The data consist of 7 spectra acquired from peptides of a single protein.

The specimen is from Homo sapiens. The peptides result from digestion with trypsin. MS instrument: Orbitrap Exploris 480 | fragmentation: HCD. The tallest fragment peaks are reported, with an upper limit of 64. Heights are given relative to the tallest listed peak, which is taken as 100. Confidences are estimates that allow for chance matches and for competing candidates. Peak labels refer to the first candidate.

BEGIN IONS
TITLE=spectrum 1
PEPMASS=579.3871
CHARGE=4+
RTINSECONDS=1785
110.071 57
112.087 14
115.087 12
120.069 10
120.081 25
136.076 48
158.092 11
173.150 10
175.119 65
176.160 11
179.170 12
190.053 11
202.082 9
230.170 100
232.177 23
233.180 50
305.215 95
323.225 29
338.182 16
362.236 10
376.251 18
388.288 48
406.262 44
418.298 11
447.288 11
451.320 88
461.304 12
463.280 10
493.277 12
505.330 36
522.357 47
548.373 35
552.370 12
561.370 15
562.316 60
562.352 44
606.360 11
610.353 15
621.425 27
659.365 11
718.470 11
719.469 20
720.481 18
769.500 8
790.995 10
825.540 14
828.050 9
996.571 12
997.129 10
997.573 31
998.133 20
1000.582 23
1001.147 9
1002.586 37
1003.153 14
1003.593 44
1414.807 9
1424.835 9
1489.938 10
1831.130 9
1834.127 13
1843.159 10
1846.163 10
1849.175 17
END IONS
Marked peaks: 451.320 y1 +K(+304.21), 522.357 y2 +A, 621.425 y3 +V, 406.262 b1 +(+304.21)-T, 505.330 b2 +V, 305.215 cleaved tag
Best hit: (+304.21)-TVPK(+304.21)K(+304.21)QVVAK(+304.21), probability 99%

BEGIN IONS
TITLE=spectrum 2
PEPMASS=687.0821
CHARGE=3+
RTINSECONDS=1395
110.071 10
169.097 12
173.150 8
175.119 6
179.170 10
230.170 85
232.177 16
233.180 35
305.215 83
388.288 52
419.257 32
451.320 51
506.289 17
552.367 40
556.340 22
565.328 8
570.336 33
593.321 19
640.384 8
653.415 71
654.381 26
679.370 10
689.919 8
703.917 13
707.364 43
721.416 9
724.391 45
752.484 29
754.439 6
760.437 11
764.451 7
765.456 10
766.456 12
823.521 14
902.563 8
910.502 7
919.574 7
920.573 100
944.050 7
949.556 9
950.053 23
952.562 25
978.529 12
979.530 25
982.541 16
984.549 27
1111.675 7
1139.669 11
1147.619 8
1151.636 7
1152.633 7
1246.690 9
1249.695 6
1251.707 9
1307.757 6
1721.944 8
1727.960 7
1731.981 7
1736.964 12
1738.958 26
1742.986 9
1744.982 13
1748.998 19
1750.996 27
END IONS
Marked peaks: 451.320 y1 +K(+304.21), 552.367 y2 +T, 653.415 y3 +T, 752.484 y4 +V, 823.521 y5 +A, 920.573 y6 +P, 419.257 b1 +(+304.21)-N, 506.289 b2 +S, 593.321 b3 +S, 707.364 b4 +N, 1139.669 b5 +K(+304.21), 570.336 b5 2+, 1307.757 b7 +PA, 654.381 b7 2+, 703.917 b8 2+ +V, 754.439 b9 2+ +T, 902.563 y6-H2O, 565.328 a3, 679.370 a4, 1111.675 a5, 721.416 internal-SSNK(+304.21), 305.215 cleaved tag
Best hit: (+304.21)-NSSNK(+304.21)PAVTTK(+304.21), probability 99%

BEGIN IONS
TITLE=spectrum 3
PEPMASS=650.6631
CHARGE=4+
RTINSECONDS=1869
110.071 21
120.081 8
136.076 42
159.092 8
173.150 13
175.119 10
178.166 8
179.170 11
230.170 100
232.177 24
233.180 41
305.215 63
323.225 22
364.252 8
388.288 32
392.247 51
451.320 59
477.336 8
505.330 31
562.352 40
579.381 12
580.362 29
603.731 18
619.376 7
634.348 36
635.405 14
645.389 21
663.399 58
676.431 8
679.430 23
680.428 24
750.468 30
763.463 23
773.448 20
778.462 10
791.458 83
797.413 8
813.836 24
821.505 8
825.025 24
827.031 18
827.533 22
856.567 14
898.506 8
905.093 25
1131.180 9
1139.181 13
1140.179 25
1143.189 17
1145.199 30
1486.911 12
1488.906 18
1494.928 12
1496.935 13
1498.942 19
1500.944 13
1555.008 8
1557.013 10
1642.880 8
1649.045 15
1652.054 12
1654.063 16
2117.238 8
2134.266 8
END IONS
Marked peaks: 451.320 y1 +K(+304.21), 580.362 y2 +E, 679.430 y3 +V, 750.468 y4 +A, 856.567 y7 2+ +PK(+304.21)K(+304.21), 905.093 y8 2+ +P, 603.731 y8 3+, 392.247 b1 +(+304.21)-S, 505.330 b2 +L, 562.352 b3 +G, 663.399 b4 +T, 791.458 b5 +Q, 645.389 b4-H2O, 773.448 b5-H2O, 364.252 a1, 477.336 a2, 635.405 a4, 763.463 a5, 305.215 cleaved tag
Best hit: (+304.21)-SLGTQPPK(+304.21)K(+304.21)AVEK(+304.21), probability 99%

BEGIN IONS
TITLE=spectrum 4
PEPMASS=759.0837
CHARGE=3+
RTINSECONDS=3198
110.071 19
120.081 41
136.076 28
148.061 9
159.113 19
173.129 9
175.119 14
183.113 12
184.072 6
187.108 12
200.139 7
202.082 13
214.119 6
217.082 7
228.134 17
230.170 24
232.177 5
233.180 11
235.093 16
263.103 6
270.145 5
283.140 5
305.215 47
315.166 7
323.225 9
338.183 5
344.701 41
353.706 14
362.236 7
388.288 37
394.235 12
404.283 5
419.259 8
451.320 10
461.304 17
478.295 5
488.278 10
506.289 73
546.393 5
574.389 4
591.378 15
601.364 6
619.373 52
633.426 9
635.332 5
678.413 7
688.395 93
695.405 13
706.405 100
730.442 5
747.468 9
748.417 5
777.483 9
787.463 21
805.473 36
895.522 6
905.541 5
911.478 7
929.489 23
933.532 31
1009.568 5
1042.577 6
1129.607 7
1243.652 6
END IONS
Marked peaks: 148.061 y1 +E, 235.093 y2 +S, 929.489 y5 +K(+304.21)FD, 1042.577 y6 +I, 1129.607 y7 +S, 1243.652 y8 +N, 362.236 b1 +(+304.21)-G, 419.259 b2 +G, 506.289 b3 +S, 619.373 b4 +I, 706.405 b5 +S, 805.473 b6 +V, 933.532 b7 +Q, 217.082 y2-H2O, 911.478 y5-H2O, 488.278 b3-H2O, 601.364 b4-H2O, 688.395 b5-H2O, 787.463 b6-H2O, 478.295 a3, 591.378 a4, 678.413 a5, 777.483 a6, 905.541 a7, 159.113 internal-SV-CO, 184.072 internal-NS-H2O, 187.108 internal-SV, 200.139 internal-VQ-CO, 202.082 internal-NS, 214.119 internal-VN, 228.134 internal-VQ, 263.103 internal-FD, 315.166 internal-SVQ, 546.393 internal-IK(+304.21), 633.426 internal-SIK(+304.21), 695.405 internal-K(+304.21)FD, 747.468 internal-NSIK(+304.21), 120.081 Imm-F, 305.215 cleaved tag
Best hit: (+304.21)-GGSISVQVNSIK(+304.21)FDSE, probability 99%

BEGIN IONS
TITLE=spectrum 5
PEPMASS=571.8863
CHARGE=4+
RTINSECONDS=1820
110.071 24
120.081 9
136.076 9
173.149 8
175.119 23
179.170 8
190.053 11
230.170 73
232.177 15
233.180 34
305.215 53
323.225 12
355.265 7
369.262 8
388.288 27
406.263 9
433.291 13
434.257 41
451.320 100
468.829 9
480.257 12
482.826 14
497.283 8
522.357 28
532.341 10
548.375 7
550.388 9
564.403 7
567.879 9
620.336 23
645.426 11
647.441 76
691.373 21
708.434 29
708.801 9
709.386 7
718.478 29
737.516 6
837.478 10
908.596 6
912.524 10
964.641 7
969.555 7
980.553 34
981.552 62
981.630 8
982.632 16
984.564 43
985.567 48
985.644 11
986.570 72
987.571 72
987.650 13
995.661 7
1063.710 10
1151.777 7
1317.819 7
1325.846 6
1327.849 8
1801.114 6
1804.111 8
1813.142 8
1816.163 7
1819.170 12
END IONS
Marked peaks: 451.320 y1 +K(+304.21), 550.388 y2 +V, 647.441 y3 +P, 718.478 y4 +A, 737.516 b1 +(+304.21)-K(+304.21), 369.262 b1 2+, 433.291 b2 2+ +Q, 964.641 b3 +V, 482.826 b3 2+, 1063.710 b4 +V, 567.879 b5 2+ +A, 908.596 b9-H2O 2+, 305.215 cleaved tag
Best hit: (+304.21)-K(+304.21)QVVAK(+304.21)APVK(+304.21), probability 99%

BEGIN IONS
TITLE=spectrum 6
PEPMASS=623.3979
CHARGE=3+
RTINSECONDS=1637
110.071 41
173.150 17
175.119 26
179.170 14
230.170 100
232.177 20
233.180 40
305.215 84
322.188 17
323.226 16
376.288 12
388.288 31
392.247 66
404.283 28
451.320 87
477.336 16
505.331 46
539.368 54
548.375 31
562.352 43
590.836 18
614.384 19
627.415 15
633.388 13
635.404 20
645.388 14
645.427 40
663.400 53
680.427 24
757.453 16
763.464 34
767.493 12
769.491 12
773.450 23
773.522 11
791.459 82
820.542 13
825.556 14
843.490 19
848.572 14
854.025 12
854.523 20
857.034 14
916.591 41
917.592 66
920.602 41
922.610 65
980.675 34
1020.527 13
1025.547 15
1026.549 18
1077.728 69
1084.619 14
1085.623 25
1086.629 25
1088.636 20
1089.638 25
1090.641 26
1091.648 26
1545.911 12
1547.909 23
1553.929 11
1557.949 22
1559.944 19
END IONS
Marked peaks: 451.320 y1 +K(+304.21), 980.675 y3 +PK(+304.21), 1077.728 y4 +P, 539.368 y4 2+, 392.247 b1 +(+304.21)-S, 505.331 b2 +L, 562.352 b3 +G, 663.400 b4 +T, 791.459 b5 +Q, 645.388 b4-H2O, 773.450 b5-H2O, 477.336 a2, 635.404 a4, 763.464 a5, 627.415 internal-PPK(+304.21), 305.215 cleaved tag
Best hit: (+304.21)-SLGTQPPK(+304.21)K(+304.21), probability 99%

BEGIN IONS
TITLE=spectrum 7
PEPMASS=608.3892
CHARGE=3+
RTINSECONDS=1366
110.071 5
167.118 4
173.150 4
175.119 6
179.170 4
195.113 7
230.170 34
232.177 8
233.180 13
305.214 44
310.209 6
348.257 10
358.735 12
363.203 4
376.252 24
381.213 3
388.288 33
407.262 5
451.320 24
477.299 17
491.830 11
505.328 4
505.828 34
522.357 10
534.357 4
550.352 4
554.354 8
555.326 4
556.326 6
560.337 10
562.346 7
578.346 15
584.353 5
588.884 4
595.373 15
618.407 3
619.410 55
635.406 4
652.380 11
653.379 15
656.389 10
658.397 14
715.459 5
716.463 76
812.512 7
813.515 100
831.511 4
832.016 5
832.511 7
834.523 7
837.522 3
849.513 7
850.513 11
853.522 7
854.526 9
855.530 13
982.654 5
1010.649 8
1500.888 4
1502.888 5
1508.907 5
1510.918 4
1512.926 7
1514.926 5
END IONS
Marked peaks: 451.320 y1 +K(+304.21), 522.357 y2 +A, 619.410 y3 +P, 310.209 y3 2+, 716.463 y4 +P, 358.735 y4 2+, 813.515 y5 +P, 407.262 y5 2+, 376.252 b1 +(+304.21)-A, 477.299 b2 +T, 578.346 b3 +T, 1010.649 b4 +K(+304.21), 505.828 b4 2+, 554.354 b5 2+ +P, 505.328 y2-NH3, 715.459 y8-H2O 2+, 560.337 b3-H2O, 348.257 a1, 550.352 a3, 982.654 a4, 167.118 internal-PP-CO, 195.113 internal-PP, 363.203 internal-PPPA, 534.357 internal-TK(+304.21), 635.406 internal-TTK(+304.21), 305.214 cleaved tag
Best hit: (+304.21)-ATTK(+304.21)PPPAK(+304.21), probability 99%

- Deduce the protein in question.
  Nucleolar and coiled-body phosphoprotein 1 (NOLC1, Q14978).

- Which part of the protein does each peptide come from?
  TVPKKQVVAK (242-251), KQVVAKAPVK (246-255), SLGTQPPKK (303-311), SLGTQPPKKAVEK (303-315), ATTKPPPAK (348-356), NSSNKPAVTTK (386-396), GGSISVQVNSIKFDSE (684-699).

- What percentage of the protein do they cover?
  They cover 9% of the protein, 63 of its 699 residues.